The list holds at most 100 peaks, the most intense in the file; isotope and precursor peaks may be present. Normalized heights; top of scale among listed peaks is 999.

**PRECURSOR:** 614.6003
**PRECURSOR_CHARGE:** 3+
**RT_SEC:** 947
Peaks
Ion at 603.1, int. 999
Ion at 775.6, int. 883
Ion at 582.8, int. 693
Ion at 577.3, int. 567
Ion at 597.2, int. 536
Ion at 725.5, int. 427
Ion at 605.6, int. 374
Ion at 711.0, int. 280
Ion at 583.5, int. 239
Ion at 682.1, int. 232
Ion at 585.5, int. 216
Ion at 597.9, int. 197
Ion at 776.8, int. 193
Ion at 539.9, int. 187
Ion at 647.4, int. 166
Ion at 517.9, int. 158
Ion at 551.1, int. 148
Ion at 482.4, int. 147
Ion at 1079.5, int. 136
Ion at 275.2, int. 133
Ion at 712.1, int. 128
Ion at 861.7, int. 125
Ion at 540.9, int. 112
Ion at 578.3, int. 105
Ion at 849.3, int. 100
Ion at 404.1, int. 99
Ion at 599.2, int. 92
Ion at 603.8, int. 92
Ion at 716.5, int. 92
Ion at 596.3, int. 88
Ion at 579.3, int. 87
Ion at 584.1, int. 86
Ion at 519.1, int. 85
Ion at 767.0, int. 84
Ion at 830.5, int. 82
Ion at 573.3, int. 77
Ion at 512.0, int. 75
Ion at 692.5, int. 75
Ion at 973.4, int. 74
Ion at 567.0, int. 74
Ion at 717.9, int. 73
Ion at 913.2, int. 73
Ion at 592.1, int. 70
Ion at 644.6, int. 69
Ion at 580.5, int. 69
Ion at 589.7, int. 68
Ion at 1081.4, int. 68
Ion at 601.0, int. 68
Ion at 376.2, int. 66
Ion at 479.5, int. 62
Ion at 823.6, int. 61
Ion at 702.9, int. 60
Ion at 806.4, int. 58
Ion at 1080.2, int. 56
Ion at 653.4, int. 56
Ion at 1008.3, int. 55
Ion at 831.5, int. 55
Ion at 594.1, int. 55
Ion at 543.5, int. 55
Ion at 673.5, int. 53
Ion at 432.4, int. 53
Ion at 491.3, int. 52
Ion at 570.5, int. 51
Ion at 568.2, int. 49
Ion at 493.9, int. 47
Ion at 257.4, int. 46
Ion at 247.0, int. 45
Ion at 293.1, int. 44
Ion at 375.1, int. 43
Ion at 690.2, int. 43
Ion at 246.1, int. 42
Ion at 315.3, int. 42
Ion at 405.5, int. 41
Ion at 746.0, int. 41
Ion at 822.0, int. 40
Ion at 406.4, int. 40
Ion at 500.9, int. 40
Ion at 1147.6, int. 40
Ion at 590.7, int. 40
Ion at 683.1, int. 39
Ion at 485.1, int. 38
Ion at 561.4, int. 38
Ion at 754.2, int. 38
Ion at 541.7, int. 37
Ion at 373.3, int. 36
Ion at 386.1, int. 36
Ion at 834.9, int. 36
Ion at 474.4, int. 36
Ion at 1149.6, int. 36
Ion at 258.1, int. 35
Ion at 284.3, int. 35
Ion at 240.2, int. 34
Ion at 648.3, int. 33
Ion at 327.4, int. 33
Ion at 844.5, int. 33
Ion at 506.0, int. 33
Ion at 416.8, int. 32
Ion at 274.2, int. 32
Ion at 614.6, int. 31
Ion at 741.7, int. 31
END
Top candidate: QYTSDDRDDVQDEQK
Match confidence: 99%
Not ruled out: -
Molecular formula: C73H112N22O34 | Precursor mass error: +4.3 ppm | Explained intensity: 31% | Species: Trypanosoma brucei | Precursor neutral mass: 1840.779 Da | Order not fixed by the main ion series: Q1-Y2, D5-D8, D9-V10, Q11-D12, Q14-K15
Identified fragments: 275.2 y2 | 404.1 y3 | 482.4 b8-18^2 | 517.9 y13^3 | 539.9 b9-18^2 | 577.3 b5-18 | 647.4 y5 | 648.3 y5 isotope | 682.1 y11^2 | 711.0 b12-18^2 | 716.5 y12-18^2 | 725.5 y12^2 | 767.0 y13-18^2 | 775.6 b13-18^2 or y13^2 | 861.7 y7

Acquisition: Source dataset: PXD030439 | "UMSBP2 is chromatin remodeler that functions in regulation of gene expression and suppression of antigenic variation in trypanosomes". organism=Trypanosoma brucei. Sample details: material: cell lysate; treatment: affinity pull-down with TbUMSBP2 bait; extract: high-salt eluate, SDS-PAGE gel band, tryptic digest. The digest was prepared with trypsin. Acquired on LTQ Orbitrap with CID. Expect fragment mass errors of up to 0.5 m/z.